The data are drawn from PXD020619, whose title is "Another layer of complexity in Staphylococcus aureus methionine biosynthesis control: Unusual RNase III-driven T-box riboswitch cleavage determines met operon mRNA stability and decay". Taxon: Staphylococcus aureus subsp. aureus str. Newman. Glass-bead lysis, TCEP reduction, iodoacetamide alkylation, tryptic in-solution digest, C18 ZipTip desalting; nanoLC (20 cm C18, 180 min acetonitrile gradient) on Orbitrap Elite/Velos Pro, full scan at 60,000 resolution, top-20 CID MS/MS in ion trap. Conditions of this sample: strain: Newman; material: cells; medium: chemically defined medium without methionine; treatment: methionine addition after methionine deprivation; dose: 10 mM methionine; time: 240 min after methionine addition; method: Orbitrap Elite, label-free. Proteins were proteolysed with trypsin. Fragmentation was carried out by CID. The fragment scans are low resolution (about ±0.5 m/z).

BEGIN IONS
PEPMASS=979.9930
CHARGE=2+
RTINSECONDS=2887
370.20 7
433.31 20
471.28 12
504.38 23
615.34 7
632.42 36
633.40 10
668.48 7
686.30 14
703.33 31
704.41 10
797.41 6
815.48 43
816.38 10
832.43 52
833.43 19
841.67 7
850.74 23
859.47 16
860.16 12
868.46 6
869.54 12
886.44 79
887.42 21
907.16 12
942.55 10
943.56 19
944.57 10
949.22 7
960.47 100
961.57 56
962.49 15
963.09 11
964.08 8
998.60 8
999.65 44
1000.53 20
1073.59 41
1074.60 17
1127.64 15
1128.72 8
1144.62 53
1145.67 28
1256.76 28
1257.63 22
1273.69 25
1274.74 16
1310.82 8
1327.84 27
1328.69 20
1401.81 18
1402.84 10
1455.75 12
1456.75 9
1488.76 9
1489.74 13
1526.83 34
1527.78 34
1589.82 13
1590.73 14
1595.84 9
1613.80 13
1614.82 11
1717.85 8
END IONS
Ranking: {"(cam)-AIQTSQEAIQEAQASQAK": "favoured"}
Precursor neutral mass: 1957.971 Da
Annotation:
m/z 370.20: b3
m/z 433.31: y4
m/z 471.28: b4
m/z 504.38: y5
m/z 615.34: y6-NH3
m/z 632.42: y6
m/z 633.40: y6 iso1
m/z 668.48: b6-H2O
m/z 686.30: b6
m/z 703.33: y7
m/z 704.41: y7 iso1
m/z 797.41: b7-H2O
m/z 815.48: b7
m/z 816.38: b7 iso1
m/z 832.43: y8
m/z 833.43: y8 iso1
m/z 859.47: y16²⁺
m/z 868.46: b8-H2O
m/z 869.54: b8-NH3
m/z 886.44: b8
m/z 887.42: b8 iso1
m/z 942.55: y9-H2O
m/z 943.56: y9-NH3
m/z 944.57: y9-NH3 iso1
m/z 960.47: y9
m/z 961.57: y9 iso1
m/z 999.65: b9
m/z 1000.53: b9 iso1
m/z 1073.59: y10
m/z 1074.60: y10 iso1
m/z 1127.64: b10
m/z 1128.72: b10 iso1
m/z 1144.62: y11
m/z 1145.67: y11 iso1
m/z 1256.76: b11
m/z 1257.63: b11 iso1
m/z 1273.69: y12
m/z 1274.74: y12 iso1
m/z 1310.82: b12-NH3
m/z 1327.84: b12
m/z 1328.69: b12 iso1
m/z 1401.81: y13
m/z 1402.84: y13 iso1
m/z 1455.75: b13
m/z 1456.75: b13 iso1
m/z 1488.76: y14
m/z 1526.83: b14
m/z 1527.78: b14 iso1
m/z 1589.82: y15
m/z 1590.73: y15 iso1
m/z 1595.84: b15-H2O
m/z 1613.80: b15
m/z 1614.82: b15 iso1
m/z 1717.85: y16